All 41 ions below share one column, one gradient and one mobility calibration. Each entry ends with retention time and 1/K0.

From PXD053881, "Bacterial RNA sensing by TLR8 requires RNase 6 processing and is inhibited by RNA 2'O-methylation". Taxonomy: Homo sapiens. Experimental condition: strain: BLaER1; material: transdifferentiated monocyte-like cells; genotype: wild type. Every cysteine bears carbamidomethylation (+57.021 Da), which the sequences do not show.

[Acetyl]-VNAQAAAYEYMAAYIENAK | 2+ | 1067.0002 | 89.3 min | 1.335
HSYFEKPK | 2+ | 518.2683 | 7.3 min | 0.856
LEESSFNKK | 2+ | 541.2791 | 7.5 min | 0.877
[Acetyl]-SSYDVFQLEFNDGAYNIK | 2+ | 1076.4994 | 86.9 min | 1.198
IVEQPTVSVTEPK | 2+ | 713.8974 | 34.8 min | 1.006
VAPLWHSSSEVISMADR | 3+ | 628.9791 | 63.5 min | 0.879
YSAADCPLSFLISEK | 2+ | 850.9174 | 83.3 min | 1.091
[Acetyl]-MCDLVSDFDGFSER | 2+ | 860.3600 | 86.2 min | 1.067
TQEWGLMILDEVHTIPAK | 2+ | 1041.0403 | 84.8 min | 1.307
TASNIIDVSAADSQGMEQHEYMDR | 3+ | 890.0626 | 57.2 min | 0.973
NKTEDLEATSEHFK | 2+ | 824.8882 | 18.6 min | 1.042
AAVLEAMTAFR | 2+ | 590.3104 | 67.8 min | 0.877
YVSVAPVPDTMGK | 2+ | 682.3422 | 44.8 min | 0.958
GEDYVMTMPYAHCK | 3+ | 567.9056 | 44.0 min | 0.849
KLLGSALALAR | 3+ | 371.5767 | 43.4 min | 0.724
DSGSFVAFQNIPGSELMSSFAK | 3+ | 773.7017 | 90.3 min | 0.917
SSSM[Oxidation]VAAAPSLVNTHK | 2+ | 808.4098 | 39.8 min | 1.069
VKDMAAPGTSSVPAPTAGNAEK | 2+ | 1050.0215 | 27.2 min | 1.151
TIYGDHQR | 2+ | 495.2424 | 6.2 min | 0.850
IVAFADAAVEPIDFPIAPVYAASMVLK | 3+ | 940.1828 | 95.2 min | 1.206
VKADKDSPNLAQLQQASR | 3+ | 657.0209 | 24.8 min | 0.844
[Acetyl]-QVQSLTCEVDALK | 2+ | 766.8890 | 70.7 min | 1.016
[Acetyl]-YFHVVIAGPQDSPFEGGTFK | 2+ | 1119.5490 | 85.4 min | 1.226
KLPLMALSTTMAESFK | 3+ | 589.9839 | 79.8 min | 0.919
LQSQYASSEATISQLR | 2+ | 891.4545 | 46.6 min | 1.087
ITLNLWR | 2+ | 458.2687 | 44.9 min | 0.794
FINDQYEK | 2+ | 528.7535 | 17.9 min | 0.845
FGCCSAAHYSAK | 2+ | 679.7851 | 10.0 min | 0.984
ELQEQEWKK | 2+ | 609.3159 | 11.6 min | 0.913
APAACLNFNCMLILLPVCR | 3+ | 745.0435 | 91.7 min | 0.986
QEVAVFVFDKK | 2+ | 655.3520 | 49.6 min | 0.978
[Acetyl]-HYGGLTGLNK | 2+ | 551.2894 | 33.3 min | 0.878
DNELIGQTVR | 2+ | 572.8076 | 32.1 min | 0.907
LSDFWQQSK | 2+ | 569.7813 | 42.4 min | 0.883
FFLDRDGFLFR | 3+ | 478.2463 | 80.2 min | 0.738
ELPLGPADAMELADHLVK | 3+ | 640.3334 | 86.5 min | 0.913
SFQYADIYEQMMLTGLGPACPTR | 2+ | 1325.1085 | 89.0 min | 1.325
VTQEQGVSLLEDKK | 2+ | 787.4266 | 30.0 min | 1.086
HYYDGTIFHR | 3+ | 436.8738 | 26.2 min | 0.750
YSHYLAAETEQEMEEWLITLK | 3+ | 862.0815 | 89.0 min | 0.974
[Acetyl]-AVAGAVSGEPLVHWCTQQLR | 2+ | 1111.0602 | 77.1 min | 1.288